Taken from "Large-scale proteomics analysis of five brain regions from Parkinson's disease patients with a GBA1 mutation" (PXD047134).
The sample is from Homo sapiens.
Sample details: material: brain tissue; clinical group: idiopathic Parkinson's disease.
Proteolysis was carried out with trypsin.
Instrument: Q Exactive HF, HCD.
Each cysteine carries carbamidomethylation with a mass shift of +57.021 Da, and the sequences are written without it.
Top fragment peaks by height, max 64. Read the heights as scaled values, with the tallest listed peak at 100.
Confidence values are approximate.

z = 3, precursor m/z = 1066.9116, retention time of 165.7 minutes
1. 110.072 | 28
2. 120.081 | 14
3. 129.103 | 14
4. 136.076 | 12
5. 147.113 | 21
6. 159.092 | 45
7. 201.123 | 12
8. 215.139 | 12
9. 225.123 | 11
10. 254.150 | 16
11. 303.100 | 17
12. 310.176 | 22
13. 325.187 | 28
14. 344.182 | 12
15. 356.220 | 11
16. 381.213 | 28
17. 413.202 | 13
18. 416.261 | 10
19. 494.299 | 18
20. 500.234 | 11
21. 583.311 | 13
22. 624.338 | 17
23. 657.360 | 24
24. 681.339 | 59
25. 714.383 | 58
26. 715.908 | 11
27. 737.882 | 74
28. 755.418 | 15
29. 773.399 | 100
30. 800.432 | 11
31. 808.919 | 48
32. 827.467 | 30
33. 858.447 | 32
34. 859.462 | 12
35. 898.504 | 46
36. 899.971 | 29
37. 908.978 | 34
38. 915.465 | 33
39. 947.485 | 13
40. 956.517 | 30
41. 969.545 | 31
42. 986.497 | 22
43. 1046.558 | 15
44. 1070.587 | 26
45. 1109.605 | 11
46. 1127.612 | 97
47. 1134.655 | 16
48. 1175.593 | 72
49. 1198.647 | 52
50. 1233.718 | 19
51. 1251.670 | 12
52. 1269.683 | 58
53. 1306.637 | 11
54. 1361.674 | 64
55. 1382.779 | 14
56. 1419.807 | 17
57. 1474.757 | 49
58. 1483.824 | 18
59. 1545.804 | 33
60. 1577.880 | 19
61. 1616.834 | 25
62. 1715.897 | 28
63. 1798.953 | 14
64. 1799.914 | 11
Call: (+42.01)-SLTSSSSVRVEWIAAVTIAAGTAAIGYLAYK, probability 99%
Molecular formula: C145H232N36O45 | Explained intensity: 81% | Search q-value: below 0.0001 | Measured neutral mass: 3197.713 Da
Fragment ions: 147.113 [y1], 310.176 [y2], 381.213 [y3], 494.299 [y4], 657.360 [y5], 714.383 [y6], 827.467 [y7], 898.504 [y8], 969.545 [y9], 1070.587 [y10], 1127.612 [y11], 1198.647 [y12], 1269.683 [y13], 1382.779 [y14], 1483.824 [y15], 344.182 [b3], 947.485 [b9], 1046.558 [b10], 1175.593 [b11], 1361.674 [b12], 681.339 [b12 2+], 1474.757 [b13], 737.882 [b13 2+], 1545.804 [b14], 773.399 [b14 2+], 1616.834 [b15], 808.919 [b15 2+], 1715.897 [b16], 858.447 [b16 2+], 908.978 [b17 2+], 129.103 [y1-H2O], 1109.605 [y11-H2O], 1251.670 [y13-H2O], 225.123 [b2-H2O], 413.202 [b4-H2O], 500.234 [b5-H2O], 1798.953 [b17-H2O], 1799.914 [b17-NH3], 899.971 [b17-H2O 2+], 956.517 [b18-H2O 2+], 215.139 [a2], 201.123 [int. VT], 136.076 [immonium Y], 159.092 [immonium W]